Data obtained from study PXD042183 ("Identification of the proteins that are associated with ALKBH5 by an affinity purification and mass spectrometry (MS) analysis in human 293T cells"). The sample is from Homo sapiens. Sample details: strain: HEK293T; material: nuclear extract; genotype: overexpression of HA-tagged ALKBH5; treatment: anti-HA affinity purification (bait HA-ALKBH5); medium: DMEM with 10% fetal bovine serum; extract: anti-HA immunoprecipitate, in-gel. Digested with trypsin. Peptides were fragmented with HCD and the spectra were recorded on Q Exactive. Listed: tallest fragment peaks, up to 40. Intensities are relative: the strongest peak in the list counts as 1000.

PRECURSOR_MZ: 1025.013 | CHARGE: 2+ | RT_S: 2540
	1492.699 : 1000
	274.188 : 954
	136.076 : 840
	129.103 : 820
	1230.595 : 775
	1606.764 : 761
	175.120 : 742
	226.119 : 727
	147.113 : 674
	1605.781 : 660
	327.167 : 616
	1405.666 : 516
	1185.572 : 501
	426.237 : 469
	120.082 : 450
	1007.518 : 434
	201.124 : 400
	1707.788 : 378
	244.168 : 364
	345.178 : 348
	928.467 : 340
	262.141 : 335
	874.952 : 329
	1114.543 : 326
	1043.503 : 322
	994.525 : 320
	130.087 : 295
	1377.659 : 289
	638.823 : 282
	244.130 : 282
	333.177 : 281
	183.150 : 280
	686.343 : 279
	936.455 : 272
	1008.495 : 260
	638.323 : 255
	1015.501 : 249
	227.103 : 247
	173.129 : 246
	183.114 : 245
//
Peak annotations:
- 136.076: imm. Y
- 173.129: int VT-CO
- 175.120: y1
- 183.114: int VT-H2O
- 201.124: int VT
- 226.119: b3-H2O
- 244.130: b3
- 327.167: b4-H2O
- 345.178: b4
- 426.237: b5-H2O
- 686.343: y5
- 928.467: y7
- 1043.503: y8
- 1114.543: y9
- 1185.572: y10
- 1405.666: y12
- 1492.699: y13
- 1605.781: y14
Hits: {"GSVTVLSGYAADEITHC[Carbamidomethyl]IR": "very high, 99%"}
Modifications: carbamidomethylation on C17; Molecular formula: C87H141N25O30S; Monoisotopic mass: 2047.9997 Da; Bond coverage: 11 of 18; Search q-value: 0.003; Source protein: RNA demethylase ALKBH5 (ALKBH5, Q6P6C2); Location: 251-269; Organism: Homo sapiens; Precursor neutral mass: 2048.011 Da